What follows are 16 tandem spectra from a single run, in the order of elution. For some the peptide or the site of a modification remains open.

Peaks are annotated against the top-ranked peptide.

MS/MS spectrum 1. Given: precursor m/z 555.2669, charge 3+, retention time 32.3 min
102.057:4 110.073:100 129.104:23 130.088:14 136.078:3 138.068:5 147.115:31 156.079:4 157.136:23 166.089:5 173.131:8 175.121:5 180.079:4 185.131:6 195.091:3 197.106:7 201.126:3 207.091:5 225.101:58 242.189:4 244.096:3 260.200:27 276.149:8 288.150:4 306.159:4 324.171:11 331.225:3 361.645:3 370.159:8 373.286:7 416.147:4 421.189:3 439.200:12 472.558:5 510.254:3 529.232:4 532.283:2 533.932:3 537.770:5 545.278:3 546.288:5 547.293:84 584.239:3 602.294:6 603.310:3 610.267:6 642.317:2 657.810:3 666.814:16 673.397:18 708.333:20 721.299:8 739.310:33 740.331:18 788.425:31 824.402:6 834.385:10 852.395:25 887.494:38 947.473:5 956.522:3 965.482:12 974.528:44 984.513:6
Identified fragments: 175.121 [y1 +R] | 331.225 [y2 +R] | 537.770 [y8(2+)] | 602.294 [y9(2+) +E] | 666.814 [y10(2+) +E] | 740.331 [y11(2+) +M(ox)] | 185.131 [b2 +AL] | 657.810 [y10-18(2+)] | 708.333 [y11-64(2+)] | 157.136 [a2] | 533.932 [precursor-64(3+)] | 102.057 [imm E]
Top candidate: ALM(ox)EENELEEERR [high, 90%]

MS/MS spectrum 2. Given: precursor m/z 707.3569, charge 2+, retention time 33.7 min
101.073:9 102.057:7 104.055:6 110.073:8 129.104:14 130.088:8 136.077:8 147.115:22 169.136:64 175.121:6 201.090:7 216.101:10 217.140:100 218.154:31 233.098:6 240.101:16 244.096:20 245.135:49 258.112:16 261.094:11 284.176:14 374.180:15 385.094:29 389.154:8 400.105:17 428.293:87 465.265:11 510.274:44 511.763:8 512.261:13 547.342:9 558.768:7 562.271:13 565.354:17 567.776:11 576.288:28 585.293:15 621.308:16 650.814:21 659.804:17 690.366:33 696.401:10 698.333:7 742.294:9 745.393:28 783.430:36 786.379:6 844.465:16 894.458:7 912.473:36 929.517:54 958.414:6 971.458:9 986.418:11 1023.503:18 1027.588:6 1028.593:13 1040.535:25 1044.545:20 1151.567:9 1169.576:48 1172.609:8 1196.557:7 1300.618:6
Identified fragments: 147.115 [y1 +K] | 218.154 [y2 +A] | 428.293 [y4 +PI] | 565.354 [y5 +H] | 696.401 [y6 +M] | 783.430 [y7 +S] | 912.473 [y8 +E] | 1040.535 [y9 +Q] | 1169.576 [y10 +E] | 585.293 [y10(2+)] | 1300.618 [y11 +M] | 650.814 [y11(2+)] | 245.135 [b2 +LM] | 374.180 [b3 +E] | 986.418 [b8] | 1196.557 [b10 +PI] | 129.104 [y1-18] | 130.088 [y1-17] | 894.458 [y8-18] | 1023.503 [y9-17] | 511.763 [y9-18(2+)] | 512.261 [y9-17(2+)] | 1151.567 [y10-18] | 576.288 [y10-18(2+)] | 217.140 [a2] | 233.098 [internal ME-28] | 240.101 [internal EQ-18] | 258.112 [internal EQ] | 261.094 [internal ME] | 389.154 [internal MEQ] | 101.073 [imm Q] | 102.057 [imm E] | 104.055 [imm M] | 110.073 [imm H]
Top candidate: LMEQESMHPIAK [very high, 99%]

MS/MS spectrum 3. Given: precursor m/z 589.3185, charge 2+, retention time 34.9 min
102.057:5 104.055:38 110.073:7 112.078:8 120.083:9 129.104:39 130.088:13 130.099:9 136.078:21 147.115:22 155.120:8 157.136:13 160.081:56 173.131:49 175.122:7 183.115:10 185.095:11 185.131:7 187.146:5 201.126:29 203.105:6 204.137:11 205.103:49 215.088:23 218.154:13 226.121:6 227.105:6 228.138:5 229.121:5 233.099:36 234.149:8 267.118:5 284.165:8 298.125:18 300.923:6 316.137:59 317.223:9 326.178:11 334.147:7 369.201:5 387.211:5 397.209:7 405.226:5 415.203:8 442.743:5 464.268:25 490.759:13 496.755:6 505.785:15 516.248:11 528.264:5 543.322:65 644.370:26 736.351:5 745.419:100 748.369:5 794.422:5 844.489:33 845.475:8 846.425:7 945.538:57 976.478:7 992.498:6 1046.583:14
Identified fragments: 147.115 [y1 +K] | 218.154 [y2 +A] | 317.223 [y3 +V] | 543.322 [y5 +PE] | 644.370 [y6 +T] | 745.419 [y7 +T] | 844.489 [y8 +V] | 945.538 [y9 +T] | 1046.583 [y10 +T] | 233.099 [b2 +MT] | 334.147 [b3 +T] | 129.104 [y1-18] | 130.088 [y1-17] | 201.126 [y2-17] | 464.268 [y9-18(2+)] | 215.088 [b2-18] | 316.137 [b3-18] | 415.203 [b4-18] | 205.103 [a2] | 185.095 [internal TT-18] | 203.105 [internal TT] | 227.105 [internal PE] | 229.121 [internal EV] | 326.178 [internal PEV] | 102.057 [imm E] | 104.055 [imm M]
Top candidate: MTTVTTPEVAK [very high, 99%]

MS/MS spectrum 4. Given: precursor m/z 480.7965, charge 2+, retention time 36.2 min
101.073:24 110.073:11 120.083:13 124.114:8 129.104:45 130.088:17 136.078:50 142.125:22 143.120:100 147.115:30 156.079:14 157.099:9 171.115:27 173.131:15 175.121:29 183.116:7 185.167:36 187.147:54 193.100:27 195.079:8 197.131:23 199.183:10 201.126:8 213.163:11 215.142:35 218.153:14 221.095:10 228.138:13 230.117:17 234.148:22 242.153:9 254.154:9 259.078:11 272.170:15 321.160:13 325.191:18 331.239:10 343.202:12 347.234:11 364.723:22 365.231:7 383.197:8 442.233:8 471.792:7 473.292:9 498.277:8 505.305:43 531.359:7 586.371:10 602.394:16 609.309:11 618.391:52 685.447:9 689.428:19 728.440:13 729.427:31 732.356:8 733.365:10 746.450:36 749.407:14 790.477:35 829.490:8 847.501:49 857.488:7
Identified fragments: 147.115 [y1 +K] | 234.148 [y2 +S] | 347.234 [y3 +L] | 505.305 [y5 +GT] | 618.391 [y6 +L] | 746.450 [y7 +Q] | 847.501 [y8 +T] | 215.142 [b2 +IT] | 343.202 [b3 +Q] | 129.104 [y1-18] | 130.088 [y1-17] | 728.440 [y7-18] | 729.427 [y7-17] | 364.723 [y7-18(2+)] | 829.490 [y8-18] | 197.131 [b2-18] | 325.191 [b3-18] | 187.147 [a2] | 471.792 [precursor-18(2+)] | 101.073 [imm Q]
Top candidate: ITQLGTLSK [very high, 99%]

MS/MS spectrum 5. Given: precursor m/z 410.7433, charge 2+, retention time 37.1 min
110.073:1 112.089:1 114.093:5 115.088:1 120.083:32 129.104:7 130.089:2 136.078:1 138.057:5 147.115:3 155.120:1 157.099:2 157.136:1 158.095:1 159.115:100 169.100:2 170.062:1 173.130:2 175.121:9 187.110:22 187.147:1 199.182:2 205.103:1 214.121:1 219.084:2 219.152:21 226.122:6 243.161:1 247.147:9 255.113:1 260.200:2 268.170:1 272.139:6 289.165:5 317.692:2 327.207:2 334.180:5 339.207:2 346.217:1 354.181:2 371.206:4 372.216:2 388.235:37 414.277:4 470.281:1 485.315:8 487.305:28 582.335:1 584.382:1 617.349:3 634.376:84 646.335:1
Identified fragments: 175.121 [y1 +R] | 289.165 [y2 +N] | 388.235 [y3 +V] | 487.305 [y4 +V] | 634.376 [y5 +F] | 317.692 [y5(2+)] | 187.110 [b2 +SV] | 334.180 [b3 +F] | 158.095 [y1-17] | 272.139 [y2-17] | 371.206 [y3-17] | 470.281 [y4-17] | 617.349 [y5-17] | 169.100 [b2-18] | 159.115 [a2] | 214.121 [internal VN] | 219.152 [internal VF-28] | 247.147 [internal VF] | 346.217 [internal VFV] | 112.089 [imm R-17] | 120.083 [imm F]
Top candidate: SVFVVNR [very high, 99%]

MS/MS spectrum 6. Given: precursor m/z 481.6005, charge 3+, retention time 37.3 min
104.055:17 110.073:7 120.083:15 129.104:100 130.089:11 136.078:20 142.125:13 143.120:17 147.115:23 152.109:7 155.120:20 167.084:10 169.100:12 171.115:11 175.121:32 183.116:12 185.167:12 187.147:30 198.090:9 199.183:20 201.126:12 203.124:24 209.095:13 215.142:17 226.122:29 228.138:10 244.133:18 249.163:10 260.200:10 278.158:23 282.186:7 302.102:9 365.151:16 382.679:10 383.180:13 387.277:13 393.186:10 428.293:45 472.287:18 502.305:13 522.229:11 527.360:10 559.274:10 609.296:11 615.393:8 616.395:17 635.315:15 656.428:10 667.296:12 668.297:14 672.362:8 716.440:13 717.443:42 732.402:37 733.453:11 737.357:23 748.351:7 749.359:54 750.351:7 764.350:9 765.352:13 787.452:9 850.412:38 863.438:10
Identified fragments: 147.115 [y1 +K] | 260.200 [y2 +I] | 428.293 [y4 +PA] | 527.360 [y5 +V] | 787.452 [y7 +ME] | 672.362 [y13(2+)] | 171.115 [b2 +VA] | 129.104 [y1-18] | 130.089 [y1-17] | 143.120 [a2] | 104.055 [imm M]
Top candidate: VADKNGAMEVPAIK [high, 90%]
Probable co-eluting peptide: LTNLEDMK, charge 2, m/z 482.25; its peaks: 215.142 [b2] | 278.158 [y2] | 393.186 [y3] | 522.229 [y4] | 635.315 [y5] | 749.359 [y6] | 850.412 [y7]

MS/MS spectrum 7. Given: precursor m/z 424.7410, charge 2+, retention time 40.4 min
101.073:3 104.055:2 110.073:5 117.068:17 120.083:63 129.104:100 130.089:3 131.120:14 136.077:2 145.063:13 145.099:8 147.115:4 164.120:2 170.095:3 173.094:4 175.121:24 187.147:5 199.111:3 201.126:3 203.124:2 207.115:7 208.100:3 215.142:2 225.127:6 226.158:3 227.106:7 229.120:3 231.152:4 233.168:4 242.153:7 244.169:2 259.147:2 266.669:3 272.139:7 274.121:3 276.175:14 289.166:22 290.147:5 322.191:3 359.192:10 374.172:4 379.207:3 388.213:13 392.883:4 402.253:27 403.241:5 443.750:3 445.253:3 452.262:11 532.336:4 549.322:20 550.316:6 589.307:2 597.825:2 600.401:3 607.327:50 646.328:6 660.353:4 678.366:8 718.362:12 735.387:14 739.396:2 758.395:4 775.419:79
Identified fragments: 175.121 [y1 +R] | 290.147 [y2 +D] | 607.327 [y5 +GFL] | 735.387 [y6 +Q] | 242.153 [b2 +IQ] | 272.139 [y2-18] | 718.362 [y6-17] | 359.192 [y6-18(2+)] | 225.127 [b2-17] | 101.073 [imm Q] | 120.083 [imm F]
Top candidate: IQGFLDR [moderate, 80%] / another sequence or form [very low, 20%]

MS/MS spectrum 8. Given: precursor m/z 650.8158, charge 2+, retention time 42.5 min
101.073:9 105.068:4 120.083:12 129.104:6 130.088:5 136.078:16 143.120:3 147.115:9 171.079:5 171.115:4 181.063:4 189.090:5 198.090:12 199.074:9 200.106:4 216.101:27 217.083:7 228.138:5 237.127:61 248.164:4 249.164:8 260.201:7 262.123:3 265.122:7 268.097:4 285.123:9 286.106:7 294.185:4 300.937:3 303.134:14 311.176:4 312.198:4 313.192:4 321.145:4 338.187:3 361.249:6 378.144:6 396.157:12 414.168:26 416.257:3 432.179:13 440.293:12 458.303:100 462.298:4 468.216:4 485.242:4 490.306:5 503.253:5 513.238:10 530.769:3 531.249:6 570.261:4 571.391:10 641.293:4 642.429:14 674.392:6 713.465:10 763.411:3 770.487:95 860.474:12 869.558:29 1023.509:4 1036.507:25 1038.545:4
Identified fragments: 147.115 [y1 +K] | 248.164 [y2 +T] | 361.249 [y3 +L] | 462.298 [y4 +T] | 763.411 [y6 +DW] | 1036.507 [y9 +GSE] | 265.122 [b2 +TY] | 129.104 [y1-18] | 130.088 [y1-17] | 237.127 [a2] | 136.078 [imm Y]
Top candidate: TYGSEDWTLTK [very high, 99%]
Probable co-eluting peptide: ESSQVGAAIPTLK, charge 2, m/z 650.87; its peaks: 217.083 [b2] | 260.201 [y2] | 432.179 [b4] | 458.303 [y4] | 531.249 [b5] | 571.391 [y5] | 642.429 [y6] | 713.465 [y7] | 770.487 [y8] | 869.558 [y9]

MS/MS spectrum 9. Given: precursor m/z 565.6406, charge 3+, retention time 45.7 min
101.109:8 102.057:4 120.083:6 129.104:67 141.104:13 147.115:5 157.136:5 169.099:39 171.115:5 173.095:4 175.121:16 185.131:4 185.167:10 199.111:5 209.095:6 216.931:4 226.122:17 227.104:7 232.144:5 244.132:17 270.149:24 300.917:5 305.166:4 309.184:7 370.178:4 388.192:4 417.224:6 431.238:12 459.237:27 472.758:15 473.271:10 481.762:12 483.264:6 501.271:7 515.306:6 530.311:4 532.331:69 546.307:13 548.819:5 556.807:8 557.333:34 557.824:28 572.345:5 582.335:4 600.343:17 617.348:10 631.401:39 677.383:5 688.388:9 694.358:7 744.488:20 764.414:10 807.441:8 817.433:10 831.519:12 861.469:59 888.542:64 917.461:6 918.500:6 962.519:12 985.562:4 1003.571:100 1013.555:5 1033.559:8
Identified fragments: 175.121 [y1 +R] | 232.144 [y2 +G] | 546.307 [y5 +SNI] | 617.348 [y6 +A] | 688.388 [y7 +A] | 817.433 [y8 +E] | 501.271 [y10(2+) +LA] | 694.358 [b6] | 807.441 [b7 +L] | 861.469 [b8-17] | 431.238 [b8-17(2+)] | 102.057 [imm E]
Top candidate: VTHIENLAEAASNIGR [high, 90%]
Probable co-eluting peptide: KDGSIVPIFR, charge 2, m/z 566.34; its peaks: 244.132 [b2] | 532.331 [y4] | 600.343 [b6] | 631.401 [y5] | 744.488 [y6] | 831.519 [y7] | 888.542 [y8] | 1003.571 [y9]

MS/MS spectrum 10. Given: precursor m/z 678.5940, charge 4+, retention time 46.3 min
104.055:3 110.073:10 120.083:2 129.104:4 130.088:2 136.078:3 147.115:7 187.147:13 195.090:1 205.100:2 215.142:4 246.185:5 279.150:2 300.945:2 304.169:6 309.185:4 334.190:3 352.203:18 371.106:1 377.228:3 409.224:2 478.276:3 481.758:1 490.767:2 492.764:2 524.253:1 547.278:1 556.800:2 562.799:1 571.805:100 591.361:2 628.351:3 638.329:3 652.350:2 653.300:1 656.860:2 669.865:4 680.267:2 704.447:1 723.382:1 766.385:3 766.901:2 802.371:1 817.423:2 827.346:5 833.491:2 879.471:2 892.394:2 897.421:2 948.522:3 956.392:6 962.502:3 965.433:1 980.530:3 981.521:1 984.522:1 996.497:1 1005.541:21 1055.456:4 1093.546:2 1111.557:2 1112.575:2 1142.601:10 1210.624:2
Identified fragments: 304.169 [y2 +ER] | 984.522 [y8] | 492.764 [y8(2+)] | 1112.575 [y10 +GA] | 556.800 [y10(2+)] | 638.329 [y11(2+) +Y] | 723.382 [y13(2+) +GL] | 766.901 [y14(2+) +S] | 817.423 [y15(2+) +T] | 802.371 [b7] | 965.433 [b8 +Y] | 136.078 [imm Y]
Top candidate: SEKDVQDYLTSGLYGAPQTKPEER [high, 90%]
Probable co-eluting peptide: TIHGDEILTMVK, charge 2, m/z 678.87; its peaks: 147.115 [y1] | 215.142 [b2] | 246.185 [y2] | 352.203 [b3] | 377.228 [y3] | 409.224 [b4] | 478.276 [y4] | 524.253 [b5] | 591.361 [y5] | 653.300 [b6] | 704.447 [y6] | 766.385 [b7] | 833.491 [y7] | 879.471 [b8] | 948.522 [y8] | 1005.541 [y9] | 1111.557 [b10] | 1142.601 [y10] | 1210.624 [b11]

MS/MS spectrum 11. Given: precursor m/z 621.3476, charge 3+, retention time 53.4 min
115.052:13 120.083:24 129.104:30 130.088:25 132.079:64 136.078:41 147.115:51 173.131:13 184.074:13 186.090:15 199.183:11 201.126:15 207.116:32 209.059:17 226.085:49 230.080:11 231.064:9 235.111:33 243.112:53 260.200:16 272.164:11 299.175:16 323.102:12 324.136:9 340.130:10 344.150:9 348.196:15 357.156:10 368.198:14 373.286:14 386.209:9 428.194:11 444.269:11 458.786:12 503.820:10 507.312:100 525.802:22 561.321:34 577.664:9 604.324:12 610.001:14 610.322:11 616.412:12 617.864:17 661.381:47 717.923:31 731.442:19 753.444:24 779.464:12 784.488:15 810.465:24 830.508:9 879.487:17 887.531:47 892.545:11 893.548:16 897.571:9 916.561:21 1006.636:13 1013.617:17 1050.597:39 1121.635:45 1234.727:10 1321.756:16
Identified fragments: 147.115 [y1 +K] | 260.200 [y2 +L] | 373.286 [y3 +I] | 616.412 [y5 +KD] | 731.442 [y6 +D] | 830.508 [y7 +V] | 887.531 [y8 +G] | 444.269 [y8(2+)] | 1050.597 [y9 +Y] | 525.802 [y9(2+)] | 1121.635 [y10 +A] | 561.321 [y10(2+)] | 1234.727 [y11 +I] | 617.864 [y11(2+)] | 1321.756 [y12 +S] | 661.381 [y12(2+)] | 717.923 [y13(2+) +L] | 753.444 [y14(2+) +A] | 810.465 [y15(2+) +N] | 243.112 [b2 +NQ] | 357.156 [b3 +N] | 428.194 [b4 +A] | 129.104 [y1-18] | 130.088 [y1-17] | 226.085 [b2-17] | 340.130 [b3-17] | 173.131 [internal LS-28] | 186.090 [internal NA] | 201.126 [internal LS] | 207.116 [internal AY-28] | 235.111 [internal AY] | 272.164 [internal ALS] | 299.175 [internal NAL] | 348.196 [internal IAY] | 386.209 [internal NALS] | 136.078 [imm Y]
Top candidate: NQNALSIAYGVDKDILK [very high, 99%]

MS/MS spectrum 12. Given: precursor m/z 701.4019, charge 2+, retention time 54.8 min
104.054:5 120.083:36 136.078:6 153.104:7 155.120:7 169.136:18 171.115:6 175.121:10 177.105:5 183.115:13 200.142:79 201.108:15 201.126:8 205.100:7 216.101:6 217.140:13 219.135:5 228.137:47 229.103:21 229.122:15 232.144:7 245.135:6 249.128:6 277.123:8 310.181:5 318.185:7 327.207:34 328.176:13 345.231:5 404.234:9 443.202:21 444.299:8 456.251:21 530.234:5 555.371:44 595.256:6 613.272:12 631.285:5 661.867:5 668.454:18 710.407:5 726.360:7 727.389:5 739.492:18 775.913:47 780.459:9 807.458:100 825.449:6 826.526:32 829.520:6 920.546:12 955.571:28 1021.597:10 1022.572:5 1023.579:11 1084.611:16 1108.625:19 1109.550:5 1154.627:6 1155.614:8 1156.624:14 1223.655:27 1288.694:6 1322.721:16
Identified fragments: 175.121 [y1 +R] | 555.371 [y5] | 668.454 [y6 +L] | 739.492 [y7 +A] | 826.526 [y8 +S] | 955.571 [y9 +E] | 1084.611 [y10 +E] | 1288.694 [y12 +GF] | 171.115 [b2 +IG] | 318.185 [b3 +F] | 153.104 [b2-18] | 120.083 [imm F]
Top candidate: IGFEESALPVIAR [very high, 99%]
Probable co-eluting peptide: NLVEVPMVDSTIPHEVIGR, charge 3, m/z 702.38; its peaks: 228.137 [b2] | 232.144 [y2] | 327.207 [b3] | 345.231 [y3] | 444.299 [y4] | 456.251 [b4] | 710.407 [y6] | 807.458 [y7] | 920.546 [y8] | 1021.597 [y9] | 1108.625 [y10] | 1223.655 [y11] | 1322.721 [y12]

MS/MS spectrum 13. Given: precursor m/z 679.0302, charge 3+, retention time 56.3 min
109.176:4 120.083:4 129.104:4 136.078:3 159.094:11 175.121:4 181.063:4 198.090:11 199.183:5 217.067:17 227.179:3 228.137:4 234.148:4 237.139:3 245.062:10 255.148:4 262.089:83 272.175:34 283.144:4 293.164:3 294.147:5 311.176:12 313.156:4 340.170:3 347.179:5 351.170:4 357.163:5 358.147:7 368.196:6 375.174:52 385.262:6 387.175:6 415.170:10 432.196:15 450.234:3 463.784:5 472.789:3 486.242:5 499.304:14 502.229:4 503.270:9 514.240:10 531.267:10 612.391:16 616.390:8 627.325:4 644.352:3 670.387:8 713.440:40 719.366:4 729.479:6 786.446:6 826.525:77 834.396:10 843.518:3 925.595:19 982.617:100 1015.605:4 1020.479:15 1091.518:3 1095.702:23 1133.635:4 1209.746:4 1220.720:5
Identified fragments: 234.148 [y2 +SK] | 719.366 [y6] | 834.396 [y7 +D] | 1020.479 [y8 +W] | 1091.518 [y9 +A] | 616.390 [b6] | 729.479 [b7 +L] | 843.518 [b8 +N] | 472.789 [b9(2+) +T] | 1015.605 [b10 +A] | 129.104 [y1-18] | 502.229 [y8-17(2+)] | 463.784 [b9-18(2+)] | 499.304 [b10-18(2+)] | 120.083 [imm F] | 159.094 [imm W]
Top candidate: KGGIFLLNTAWDDEQLSK [high, 90%]
Probable co-eluting peptide: M(ox)NLGVLTLNIPR, charge 2, m/z 678.90; its peaks: 175.121 [y1] | 262.089 [b2] | 272.175 [y2] | 375.174 [b3] | 385.262 [y3] | 432.196 [b4] | 531.267 [b5] | 612.391 [y5] | 644.352 [b6] | 713.440 [y6] | 826.525 [y7] | 925.595 [y8] | 982.617 [y9] | 1095.702 [y10] | 1209.746 [y11]

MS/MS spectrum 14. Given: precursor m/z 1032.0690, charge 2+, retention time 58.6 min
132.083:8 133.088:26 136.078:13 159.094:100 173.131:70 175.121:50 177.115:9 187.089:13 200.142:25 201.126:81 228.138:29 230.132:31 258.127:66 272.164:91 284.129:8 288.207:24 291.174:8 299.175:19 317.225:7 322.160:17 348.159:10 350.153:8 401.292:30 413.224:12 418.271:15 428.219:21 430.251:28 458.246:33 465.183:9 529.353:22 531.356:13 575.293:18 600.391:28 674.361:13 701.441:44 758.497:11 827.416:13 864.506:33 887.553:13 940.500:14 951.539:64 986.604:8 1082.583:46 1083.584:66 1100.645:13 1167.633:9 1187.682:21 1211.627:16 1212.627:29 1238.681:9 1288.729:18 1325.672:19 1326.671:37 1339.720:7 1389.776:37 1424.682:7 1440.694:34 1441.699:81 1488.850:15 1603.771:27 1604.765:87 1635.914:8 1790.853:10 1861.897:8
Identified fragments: 317.225 [y3 +GLK] | 418.271 [y4 +T] | 531.356 [y5 +I] | 758.497 [y8 +GGI] | 986.604 [y10 +VE] | 1100.645 [y11 +N] | 1187.682 [y12 +S] | 1288.729 [y13 +T] | 1389.776 [y14 +T] | 1488.850 [y15 +V] | 1635.914 [y16 +F] | 228.138 [b2 +NI] | 299.175 [b3 +A] | 428.219 [b4 +E] | 575.293 [b5 +F] | 674.361 [b6 +V] | 200.142 [a2]
Top candidate: NIAEFVTTSNVEGGIITGLK [very high, 99%]
Probable co-eluting peptide: TVAWYDNEMSYTAQLIR, charge 2, m/z 1031.01; its peaks: 175.121 [y1] | 201.126 [b2] | 272.164 [b3] | 288.207 [y2] | 401.292 [y3] | 458.246 [b4] | 529.353 [y4] | 600.391 [y5] | 701.441 [y6] | 864.506 [y7] | 951.539 [y8] | 1082.583 [y9] | 1211.627 [y10] | 1325.672 [y11] | 1440.694 [y12] | 1603.771 [y13]

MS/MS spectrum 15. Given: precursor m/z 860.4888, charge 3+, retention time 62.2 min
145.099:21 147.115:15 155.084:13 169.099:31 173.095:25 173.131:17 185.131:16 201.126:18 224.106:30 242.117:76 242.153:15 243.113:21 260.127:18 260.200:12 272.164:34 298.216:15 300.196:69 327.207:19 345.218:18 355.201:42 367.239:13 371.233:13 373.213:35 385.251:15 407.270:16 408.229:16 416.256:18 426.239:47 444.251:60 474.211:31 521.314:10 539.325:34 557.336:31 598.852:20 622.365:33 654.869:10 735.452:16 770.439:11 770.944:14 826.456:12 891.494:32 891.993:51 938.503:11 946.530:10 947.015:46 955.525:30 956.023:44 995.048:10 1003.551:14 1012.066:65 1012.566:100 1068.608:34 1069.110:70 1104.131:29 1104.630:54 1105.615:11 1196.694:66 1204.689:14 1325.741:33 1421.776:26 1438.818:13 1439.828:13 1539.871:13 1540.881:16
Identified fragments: 147.115 [y1 +K] | 260.200 [y2 +L] | 407.270 [y3 +F] | 622.365 [y5 +SQ] | 735.452 [y6 +I] | 1196.694 [y10] | 598.852 [y10(2+)] | 1325.741 [y11 +E] | 1438.818 [y12 +I] | 1539.871 [y13 +T] | 770.439 [y13(2+)] | 891.494 [y15(2+) +NQ] | 955.525 [y16(2+) +Q] | 1012.066 [y17(2+) +L] | 1068.608 [y18(2+) +I] | 1104.131 [y19(2+) +A] | 173.095 [b2 +AT] | 260.127 [b3 +S] | 373.213 [b4 +L] | 444.251 [b5 +A] | 557.336 [b6 +I] | 416.256 [y7-17(2+)] | 947.015 [y16-17(2+)] | 1003.551 [y17-17(2+)] | 155.084 [b2-18] | 242.117 [b3-18] | 355.201 [b4-18] | 426.239 [b5-18] | 539.325 [b6-18] | 145.099 [a2] | 345.218 [a4] | 173.131 [internal SL-28] | 185.131 [internal LA] | 201.126 [internal SL] | 242.153 [internal LQ] | 243.113 [internal QN] | 272.164 [internal SLA] | 298.216 [internal LAI] | 385.251 [internal SLAI] | 770.944 [y13(2+) iso1] | 891.993 [y15(2+) iso1] | 956.023 [y16(2+) iso1] | 1012.566 [y17(2+) iso1] | 1069.110 [y18(2+) iso1] | 1104.630 [y19(2+) iso1] | 1439.828 [y12 iso1] | 1540.881 [y13 iso1]
Top candidate: ATSLAILQNQTIEPNHLISQFLK [very high, 99%]

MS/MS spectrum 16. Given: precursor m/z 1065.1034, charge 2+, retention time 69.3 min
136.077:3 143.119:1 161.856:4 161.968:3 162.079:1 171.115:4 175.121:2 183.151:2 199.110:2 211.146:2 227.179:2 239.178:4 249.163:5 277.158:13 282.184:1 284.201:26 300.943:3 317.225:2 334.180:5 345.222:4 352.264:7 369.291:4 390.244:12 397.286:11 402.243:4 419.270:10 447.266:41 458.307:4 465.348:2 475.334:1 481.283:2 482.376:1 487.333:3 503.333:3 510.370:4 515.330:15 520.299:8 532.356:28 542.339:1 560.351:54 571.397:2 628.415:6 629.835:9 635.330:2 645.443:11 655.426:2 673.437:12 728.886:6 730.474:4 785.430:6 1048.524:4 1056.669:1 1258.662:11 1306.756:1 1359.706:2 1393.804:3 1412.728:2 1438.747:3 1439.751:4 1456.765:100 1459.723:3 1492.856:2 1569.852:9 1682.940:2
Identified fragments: 175.121 [y1 +R] | 520.299 [y4 +MTL] | 635.330 [y5 +D] | 1048.524 [y9] | 1258.662 [y11 +PI] | 629.835 [y11(2+)] | 1359.706 [y12 +T] | 1456.765 [y13 +P] | 728.886 [y13(2+)] | 1569.852 [y14 +I] | 785.430 [y14(2+)] | 1682.940 [y15 +L] | 171.115 [b2 +GI] | 284.201 [b3 +L] | 447.266 [b4 +Y] | 560.351 [b5 +L] | 673.437 [b6 +I] | 1438.747 [y13-18] | 1439.751 [y13-17] | 542.339 [b5-18] | 655.426 [b6-18] | 143.119 [a2] | 419.270 [a4] | 532.356 [a5] | 645.443 [a6] | 183.151 [internal IP-28] | 199.110 [internal PT] | 211.146 [internal IP] | 227.179 [internal IL] | 249.163 [internal LY-28] | 277.158 [internal LY] | 390.244 [internal ILY] | 503.333 [internal ILYL] | 136.077 [imm Y]
Top candidate: GILYLIPTPIGNLEDMTLR [very high, 99%]

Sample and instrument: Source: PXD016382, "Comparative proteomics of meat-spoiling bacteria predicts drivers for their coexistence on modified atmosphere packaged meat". Conditions of this sample: material: bacterial cells; medium: meat simulation medium; time: exponential growth phase. Digestion enzyme: trypsin. Data were collected with HCD fragmentation on Q Exactive HF-X.